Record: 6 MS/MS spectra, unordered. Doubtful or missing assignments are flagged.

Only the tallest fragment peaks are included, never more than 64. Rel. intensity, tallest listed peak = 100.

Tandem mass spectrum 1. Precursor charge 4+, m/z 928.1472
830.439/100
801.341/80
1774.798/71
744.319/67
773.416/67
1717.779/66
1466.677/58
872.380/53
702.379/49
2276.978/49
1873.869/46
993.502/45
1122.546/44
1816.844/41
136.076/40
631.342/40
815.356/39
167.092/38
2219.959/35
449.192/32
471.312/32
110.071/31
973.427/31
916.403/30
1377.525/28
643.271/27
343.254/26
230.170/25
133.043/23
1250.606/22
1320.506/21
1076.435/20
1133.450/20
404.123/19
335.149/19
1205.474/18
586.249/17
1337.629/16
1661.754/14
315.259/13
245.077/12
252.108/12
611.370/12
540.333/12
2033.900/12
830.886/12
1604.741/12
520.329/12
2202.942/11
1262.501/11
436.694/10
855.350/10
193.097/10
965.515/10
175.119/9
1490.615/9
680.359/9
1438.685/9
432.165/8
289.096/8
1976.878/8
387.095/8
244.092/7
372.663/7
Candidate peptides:
  [TMT6plex]-IQC[Carbamidomethyl]AAGYEQSEHNVC[Carbamidomethyl]QDIDEC[Carbamidomethyl]TAGTH[Carbamidomethyl]NC[Carbamidomethyl]R (prob. 65%)
  none of these (prob. 35%)
Peak identities:
830.439/100 [b6]
801.341/80 [y6]
1774.798/71 [unknown]
744.319/67 [y5]
773.416/67 [b5]
1717.779/66 [b13]
1466.677/58 [b11]
872.380/53 [y7]
702.379/49 [b4]
2276.978/49 [unknown]
1873.869/46 [unknown]
993.502/45 [b7]
1122.546/44 [b8]
1816.844/41 [b14]
136.076/40 [Imm-Y]
631.342/40 [b3]
815.356/39 [unknown]
167.092/38 [unknown]
2219.959/35 [b17]
449.192/32 [y3]
471.312/32 [b2]
110.071/31 [Imm-H]
973.427/31 [y8]
916.403/30 [unknown]
1377.525/28 [y11]
643.271/27 [y4]
343.254/26 [b1]
230.170/25 [intact tag]
133.043/23 [Imm-C(cam)]
1250.606/22 [b9]
1320.506/21 [unknown]
1076.435/20 [unknown]
1133.450/20 [y9]
404.123/19 [int(C[Carbamidomethyl]QD)]
335.149/19 [y2]
1205.474/18 [unknown]
586.249/17 [unknown]
1337.629/16 [b10]
1661.754/14 [unknown]
315.259/13 [a1]
245.077/12 [int(DE)]
252.108/12 [int(HN)]
611.370/12 [unknown]
540.333/12 [unknown]
2033.900/12 [unknown]
830.886/12 [unknown]
1604.741/12 [unknown]
520.329/12 [unknown]
2202.942/11 [b17-NH3]
1262.501/11 [y10]
436.694/10 [y7^2]
855.350/10 [y7-NH3]
193.097/10 [unknown]
965.515/10 [unknown]
175.119/9 [y1]
1490.615/9 [y12]
680.359/9 [unknown]
1438.685/9 [a11]
432.165/8 [y3-NH3]
289.096/8 [int(QC[Carbamidomethyl])]
1976.878/8 [b15]
387.095/8 [unknown]
244.092/7 [int(QD)]
372.663/7 [y5^2]

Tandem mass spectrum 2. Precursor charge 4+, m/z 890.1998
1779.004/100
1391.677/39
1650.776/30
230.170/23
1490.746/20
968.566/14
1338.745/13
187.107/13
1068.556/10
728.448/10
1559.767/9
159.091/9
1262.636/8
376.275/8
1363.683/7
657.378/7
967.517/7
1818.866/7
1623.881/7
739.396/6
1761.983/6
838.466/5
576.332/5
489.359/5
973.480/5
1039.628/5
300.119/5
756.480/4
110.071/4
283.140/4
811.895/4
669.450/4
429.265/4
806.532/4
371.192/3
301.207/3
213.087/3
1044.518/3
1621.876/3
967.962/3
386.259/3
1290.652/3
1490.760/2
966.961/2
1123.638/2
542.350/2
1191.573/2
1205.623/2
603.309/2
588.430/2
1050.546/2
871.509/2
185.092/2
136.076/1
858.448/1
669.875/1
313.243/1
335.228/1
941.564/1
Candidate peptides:
  [TMT6plex]-AFQYVETHGEVC[Carbamidomethyl]PANWTPDSPTIK[TMT6plex]PSPA (prob. 99%)
Monoisotopic mass: 3556.7703 Da | Cleavages seen: 17 of 27 | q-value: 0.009 | Order taken from the database: F2-Q3, E6-T7, P13-A14, W16-T17, P18-S20, P21-I23, P25-S26, P27-A28
Peak identities:
1779.004/100 [unknown]
1391.677/39 [b10]
1650.776/30 [b12]
230.170/23 [intact tag]
1490.746/20 [b11]
968.566/14 [unknown]
1338.745/13 [y11]
187.107/13 [y2]
1068.556/10 [b7]
728.448/10 [y5]
1559.767/9 [unknown]
159.091/9 [Imm-W]
1262.636/8 [b9]
376.275/8 [unknown]
1363.683/7 [a10]
657.378/7 [unknown]
967.517/7 [unknown]
1818.866/7 [b14]
1623.881/7 [unknown]
739.396/6 [b4]
1761.983/6 [unknown]
838.466/5 [b5]
576.332/5 [b3]
489.359/5 [unknown]
973.480/5 [unknown]
1039.628/5 [y8]
300.119/5 [int(PDS)]
756.480/4 [unknown]
110.071/4 [Imm-H]
283.140/4 [int(PAN)]
811.895/4 [unknown]
669.450/4 [int(PTIK[TMT6plex])]
429.265/4 [unknown]
806.532/4 [unknown]
371.192/3 [y4]
301.207/3 [b1]
213.087/3 [int(PD)]
1044.518/3 [unknown]
1621.876/3 [unknown]
967.962/3 [unknown]
386.259/3 [unknown]
1290.652/3 [unknown]
1490.760/2 [unknown]
966.961/2 [b15^2]
1123.638/2 [unknown]
542.350/2 [int(K[TMT6plex]PS)]
1191.573/2 [unknown]
1205.623/2 [b8]
603.309/2 [b8^2]
588.430/2 [unknown]
1050.546/2 [b7-H2O]
871.509/2 [unknown]
185.092/2 [int(SP)]
136.076/1 [Imm-Y]
858.448/1 [unknown]
669.875/1 [y11^2]
313.243/1 [unknown]
335.228/1 [unknown]
941.564/1 [unknown]

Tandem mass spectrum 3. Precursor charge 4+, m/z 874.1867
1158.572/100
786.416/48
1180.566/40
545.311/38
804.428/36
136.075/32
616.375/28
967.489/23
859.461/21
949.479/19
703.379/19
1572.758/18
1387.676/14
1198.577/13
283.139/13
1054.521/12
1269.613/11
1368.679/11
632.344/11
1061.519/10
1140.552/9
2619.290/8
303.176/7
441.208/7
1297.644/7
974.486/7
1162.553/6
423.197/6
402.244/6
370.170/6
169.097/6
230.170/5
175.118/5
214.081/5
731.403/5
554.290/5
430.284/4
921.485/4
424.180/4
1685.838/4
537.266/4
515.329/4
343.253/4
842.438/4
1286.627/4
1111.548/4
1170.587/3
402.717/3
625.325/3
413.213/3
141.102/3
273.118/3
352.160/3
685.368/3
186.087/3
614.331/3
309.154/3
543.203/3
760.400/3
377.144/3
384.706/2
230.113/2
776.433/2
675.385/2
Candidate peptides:
  [TMT6plex]-ISN[Deamidated]SATYSGSVAPANSALGQTQPSDQDTLVQR (prob. 99%)
Monoisotopic mass: 3492.7171 Da | Cleavages seen: 26 of 31 | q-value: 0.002 | Order taken from the database: P13-A17, G19-Q20
Peak identities:
1158.572/100 [y10]
786.416/48 [b6-H2O]
1180.566/40 [b10-H2O]
545.311/38 [b3]
804.428/36 [b6]
136.075/32 [Imm-Y]
616.375/28 [y5]
967.489/23 [b7]
859.461/21 [y7]
949.479/19 [b7-H2O]
703.379/19 [b5]
1572.758/18 [y14]
1387.676/14 [y12]
1198.577/13 [b10]
283.139/13 [int(PAN)]
1054.521/12 [b8]
1269.613/11 [y11-NH3]
1368.679/11 [b12]
632.344/11 [b4]
1061.519/10 [y9]
1140.552/9 [y10-H2O]
2619.290/8 [unknown]
303.176/7 [y2]
441.208/7 [int(PANSA)]
1297.644/7 [b11]
974.486/7 [y8]
1162.553/6 [unknown]
423.197/6 [unknown]
402.244/6 [y3]
370.170/6 [int(PANS)]
169.097/6 [int(AP)]
230.170/5 [intact tag]
175.118/5 [y1]
214.081/5 [unknown]
731.403/5 [y6]
554.290/5 [int(PANSAL)]
430.284/4 [b2]
921.485/4 [unknown]
424.180/4 [unknown]
1685.838/4 [y15]
537.266/4 [unknown]
515.329/4 [y4]
343.253/4 [b1]
842.438/4 [y7-NH3]
1286.627/4 [y11]
1111.548/4 [b9]
1170.587/3 [a10]
402.717/3 [unknown]
625.325/3 [unknown]
413.213/3 [unknown]
141.102/3 [int(AP-CO)]
273.118/3 [int(ANS)]
352.160/3 [unknown]
685.368/3 [b5-H2O]
186.087/3 [int(AN)]
614.331/3 [b4-H2O]
309.154/3 [unknown]
543.203/3 [int(PSDQD)]
760.400/3 [unknown]
377.144/3 [unknown]
384.706/2 [unknown]
230.113/2 [int(QT)]
776.433/2 [a6]
675.385/2 [a5]

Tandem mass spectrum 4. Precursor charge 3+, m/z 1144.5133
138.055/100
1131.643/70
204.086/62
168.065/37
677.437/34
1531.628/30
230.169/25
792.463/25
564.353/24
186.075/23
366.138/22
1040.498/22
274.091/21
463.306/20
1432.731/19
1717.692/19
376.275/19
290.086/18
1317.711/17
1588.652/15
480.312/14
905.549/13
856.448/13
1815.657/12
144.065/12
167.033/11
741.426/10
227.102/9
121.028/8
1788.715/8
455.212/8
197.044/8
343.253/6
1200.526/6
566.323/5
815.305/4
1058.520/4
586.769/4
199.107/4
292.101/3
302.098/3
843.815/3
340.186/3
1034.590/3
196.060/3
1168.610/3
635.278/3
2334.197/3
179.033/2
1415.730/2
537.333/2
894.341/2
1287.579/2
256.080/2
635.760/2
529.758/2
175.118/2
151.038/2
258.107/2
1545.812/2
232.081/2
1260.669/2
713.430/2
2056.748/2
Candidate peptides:
  [TMT6plex]-LHGGFDSDC[Carbamidomethyl]S[Phospho]EDGEALN[Deamidated]GEPELDLTSK[TMT6plex] (prob. 90%)
Monoisotopic mass: 3430.5165 Da | Cleavages seen: 20 of 26 | Order taken from the database: G4-F5, S7-D8, C9-D12, G18-E19
Peak identities:
138.055/100 [unknown]
1131.643/70 [y8]
204.086/62 [unknown]
168.065/37 [unknown]
677.437/34 [y4]
1531.628/30 [b12-H3PO4]
230.169/25 [intact tag]
792.463/25 [y5]
564.353/24 [y3]
186.075/23 [unknown]
366.138/22 [unknown]
1040.498/22 [b8-H2O]
274.091/21 [unknown]
463.306/20 [y2]
1432.731/19 [y11]
1717.692/19 [b14-H3PO4]
376.275/19 [y1]
290.086/18 [unknown]
1317.711/17 [y10]
1588.652/15 [b13-H3PO4]
480.312/14 [b2]
905.549/13 [y6]
856.448/13 [b6]
1815.657/12 [b14]
144.065/12 [unknown]
167.033/11 [unknown]
741.426/10 [b5]
227.102/9 [int(EP)]
121.028/8 [unknown]
1788.715/8 [b15-H3PO4]
455.212/8 [int(PELD)]
197.044/8 [unknown]
343.253/6 [b1]
1200.526/6 [b9-H2O]
566.323/5 [y8^2]
815.305/4 [b12^2]
1058.520/4 [unknown]
586.769/4 [unknown]
199.107/4 [int(EP-CO)]
292.101/3 [unknown]
302.098/3 [int(EDG)]
843.815/3 [b13^2]
340.186/3 [int(PEL)]
1034.590/3 [y7]
196.060/3 [unknown]
1168.610/3 [unknown]
635.278/3 [unknown]
2334.197/3 [unknown]
179.033/2 [unknown]
1415.730/2 [unknown]
537.333/2 [b3]
894.341/2 [unknown]
1287.579/2 [unknown]
256.080/2 [unknown]
635.760/2 [unknown]
529.758/2 [b8^2]
175.118/2 [unknown]
151.038/2 [unknown]
258.107/2 [int(GEA)]
1545.812/2 [y12]
232.081/2 [unknown]
1260.669/2 [unknown]
713.430/2 [a5]
2056.748/2 [unknown]

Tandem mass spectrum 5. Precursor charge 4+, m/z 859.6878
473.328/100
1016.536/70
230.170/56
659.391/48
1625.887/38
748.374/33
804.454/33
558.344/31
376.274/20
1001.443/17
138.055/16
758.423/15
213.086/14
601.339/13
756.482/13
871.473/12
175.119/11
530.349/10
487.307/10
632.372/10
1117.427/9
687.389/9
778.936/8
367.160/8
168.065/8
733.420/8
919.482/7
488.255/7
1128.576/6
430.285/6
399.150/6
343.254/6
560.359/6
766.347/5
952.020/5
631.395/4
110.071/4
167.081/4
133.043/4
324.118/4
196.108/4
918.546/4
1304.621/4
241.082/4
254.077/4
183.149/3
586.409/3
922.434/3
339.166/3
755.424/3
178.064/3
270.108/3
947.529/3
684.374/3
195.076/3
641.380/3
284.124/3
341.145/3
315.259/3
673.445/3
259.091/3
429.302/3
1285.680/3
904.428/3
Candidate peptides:
  [TMT6plex]-LSGATPN[Deamidated]GEAAK[TMT6plex]S[Phospho]PPTIC[Carbamidomethyl]QPDATGSSLLR (prob. 90%)
Monoisotopic mass: 3434.7158 Da | Cleavages seen: 15 of 28 | Order taken from the database: P6-N7, G8-A10, A11-K12, S13-I17, C18-Q19, G24-L28
Peak identities:
473.328/100 [unknown]
1016.536/70 [y10]
230.170/56 [intact tag]
659.391/48 [b5]
1625.887/38 [b13-H3PO4]
748.374/33 [unknown]
804.454/33 [y8]
558.344/31 [b4]
376.274/20 [unknown]
1001.443/17 [unknown]
138.055/16 [unknown]
758.423/15 [unknown]
213.086/14 [int(PN[Deamidated])]
601.339/13 [unknown]
756.482/13 [unknown]
871.473/12 [b7]
175.119/11 [y1]
530.349/10 [a4]
487.307/10 [b3]
632.372/10 [y6]
1117.427/9 [unknown]
687.389/9 [unknown]
778.936/8 [b12^2]
367.160/8 [unknown]
168.065/8 [unknown]
733.420/8 [y7]
919.482/7 [y9]
488.255/7 [unknown]
1128.576/6 [b10]
430.285/6 [b2]
399.150/6 [int(PN[Deamidated]GE)]
343.254/6 [b1]
560.359/6 [unknown]
766.347/5 [unknown]
952.020/5 [unknown]
631.395/4 [a5]
110.071/4 [unknown]
167.081/4 [unknown]
133.043/4 [Imm-C(cam)]
324.118/4 [unknown]
196.108/4 [unknown]
918.546/4 [unknown]
1304.621/4 [y12]
241.082/4 [unknown]
254.077/4 [unknown]
183.149/3 [unknown]
586.409/3 [unknown]
922.434/3 [unknown]
339.166/3 [unknown]
755.424/3 [unknown]
178.064/3 [unknown]
270.108/3 [int(PN[Deamidated]G)]
947.529/3 [unknown]
684.374/3 [unknown]
195.076/3 [unknown]
641.380/3 [b5-H2O]
284.124/3 [int(PDA)]
341.145/3 [int(QPD)]
315.259/3 [a1]
673.445/3 [unknown]
259.091/3 [unknown]
429.302/3 [int(AK[TMT6plex])]
1285.680/3 [unknown]
904.428/3 [unknown]

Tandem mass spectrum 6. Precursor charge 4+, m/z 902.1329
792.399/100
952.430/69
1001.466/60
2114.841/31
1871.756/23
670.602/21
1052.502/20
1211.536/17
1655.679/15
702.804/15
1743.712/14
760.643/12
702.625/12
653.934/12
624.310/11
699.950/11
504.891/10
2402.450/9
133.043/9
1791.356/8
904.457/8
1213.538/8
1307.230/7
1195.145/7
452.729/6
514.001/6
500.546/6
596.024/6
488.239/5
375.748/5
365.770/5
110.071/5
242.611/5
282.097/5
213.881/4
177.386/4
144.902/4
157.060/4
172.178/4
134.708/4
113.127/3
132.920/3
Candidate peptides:
  [TMT6plex]-DRPC[Carbamidomethyl]QN[Deamidated]GGQC[Carbamidomethyl]HDSESSSYVC[Carbamidomethyl]VC[Carbamidomethyl]PAGFTGSR (prob. 60%)
  none of these (prob. 40%)
Peak identities:
792.399/100 [y8]
952.430/69 [y9]
1001.466/60 [b6]
2114.841/31 [b17-H2O]
1871.756/23 [b14]
670.602/21 [unknown]
1052.502/20 [unknown]
1211.536/17 [y11]
1655.679/15 [b12]
702.804/15 [unknown]
1743.712/14 [unknown]
760.643/12 [unknown]
702.625/12 [unknown]
653.934/12 [unknown]
624.310/11 [y6]
699.950/11 [unknown]
504.891/10 [unknown]
2402.450/9 [unknown]
133.043/9 [Imm-C(cam)]
1791.356/8 [unknown]
904.457/8 [unknown]
1213.538/8 [unknown]
1307.230/7 [unknown]
1195.145/7 [unknown]
452.729/6 [unknown]
514.001/6 [unknown]
500.546/6 [unknown]
596.024/6 [unknown]
488.239/5 [unknown]
375.748/5 [unknown]
365.770/5 [unknown]
110.071/5 [Imm-H]
242.611/5 [unknown]
282.097/5 [unknown]
213.881/4 [unknown]
177.386/4 [unknown]
144.902/4 [unknown]
157.060/4 [unknown]
172.178/4 [unknown]
134.708/4 [unknown]
113.127/3 [unknown]
132.920/3 [unknown]

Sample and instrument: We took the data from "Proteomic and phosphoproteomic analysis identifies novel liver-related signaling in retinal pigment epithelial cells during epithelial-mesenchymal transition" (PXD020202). The sample under study is from Homo sapiens. Cleaved with trypsin. The mass spectrometer used for acquisition was Q Exactive. These are deconvoluted peaks, so an ion of higher charge, the precursor included, can appear at its 1+ m/z.